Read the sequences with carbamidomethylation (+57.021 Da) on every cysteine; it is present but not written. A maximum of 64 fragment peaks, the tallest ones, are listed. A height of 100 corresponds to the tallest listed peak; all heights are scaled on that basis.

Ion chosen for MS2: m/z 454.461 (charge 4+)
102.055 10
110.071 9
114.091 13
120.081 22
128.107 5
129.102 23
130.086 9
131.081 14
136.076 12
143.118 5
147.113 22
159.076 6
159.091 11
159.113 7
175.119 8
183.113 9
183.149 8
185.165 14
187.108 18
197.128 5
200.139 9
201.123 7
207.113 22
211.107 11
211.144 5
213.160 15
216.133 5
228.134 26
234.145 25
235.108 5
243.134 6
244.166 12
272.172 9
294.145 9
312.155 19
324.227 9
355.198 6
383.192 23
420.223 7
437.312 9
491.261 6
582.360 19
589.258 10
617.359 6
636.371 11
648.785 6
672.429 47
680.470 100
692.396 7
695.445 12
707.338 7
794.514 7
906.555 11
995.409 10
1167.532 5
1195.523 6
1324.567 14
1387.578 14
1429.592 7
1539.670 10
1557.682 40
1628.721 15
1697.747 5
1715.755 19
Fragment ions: 147.113 [y1], 234.145 [y2], 420.223 [y3], 491.261 [y4], 707.338 [y6], 1387.578 [y12], 1557.682 [y14], 1628.721 [y15], 1715.755 [y16], 187.108 [b2], 995.409 [b10], 1195.523 [b12], 1324.567 [b13], 129.102 [y1-H2O], 130.086 [y1-NH3], 216.133 [y2-H2O], 1539.670 [y14-H2O], 1697.747 [y16-H2O], 159.113 [a2], 1167.532 [a12], 102.055 [E immonium], 159.091 [W immonium]
First choice: VSAGLAENQSLSEAWSK and a calcium ion in place of two protons (+37.947 Da), position not fixed by the fragments (prob. 0.90)
From protein: Photosystem II CP47 reaction center protein (psbB, Q3C1K3)

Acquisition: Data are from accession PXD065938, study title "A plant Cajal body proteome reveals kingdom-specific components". The origin of the sample is Nicotiana benthamiana. Protease used: trypsin. Multiply charged fragments may be listed at their singly charged m/z, since the data were charge-deconvoluted.